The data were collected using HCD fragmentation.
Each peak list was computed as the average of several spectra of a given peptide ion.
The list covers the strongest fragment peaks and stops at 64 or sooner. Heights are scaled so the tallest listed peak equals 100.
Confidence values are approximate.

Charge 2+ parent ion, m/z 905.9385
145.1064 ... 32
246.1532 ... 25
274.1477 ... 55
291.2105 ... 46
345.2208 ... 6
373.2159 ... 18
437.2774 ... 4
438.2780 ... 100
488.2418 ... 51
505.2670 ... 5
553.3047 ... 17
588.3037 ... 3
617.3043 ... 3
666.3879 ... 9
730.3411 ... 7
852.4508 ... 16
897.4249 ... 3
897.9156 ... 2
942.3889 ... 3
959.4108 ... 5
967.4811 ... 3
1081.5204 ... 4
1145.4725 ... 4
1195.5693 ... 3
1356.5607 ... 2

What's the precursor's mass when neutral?
1809.862 Da, from (m/z − 1.00728) × 2.

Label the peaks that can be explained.
291.2105 y1+ | 438.2780 y2+ | 553.3047 y3+ | 666.3879 y4+ | 852.4508 y6+ | 967.4811 y7+ | 1081.5204 y8+ | 1195.5693 y9+ | 274.1477 b1+ | 373.2159 b2+ | 488.2418 b3+ | 730.3411 b5+ | 959.4108 b7+ | 1145.4725 b9+ | 942.3889 b7-NH3+ | 1356.5607 b11-NH3+ | 246.1532 a1+ | 345.2208 a2+ | 897.4249 precursor-NH3++ | 145.1064 whole tag | 897.9156 precursor-NH3++ 13C

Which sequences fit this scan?
(itraq4)-EVDQNNDGEIDFK(itraq4), 0.99

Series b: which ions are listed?
b1, b2, b3, b5, b7 and b9.

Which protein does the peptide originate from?
Calcium-dependent protein kinase 4 (CDPK4, Q8IBS5), residues 504 to 516.

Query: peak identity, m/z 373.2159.
m/z 373.2159 corresponds to b2+, i.e. the first 2 residues (EV), charge 1+.

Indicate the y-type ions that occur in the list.
y1, y2, y3, y4, y6, y7, y8 and y9.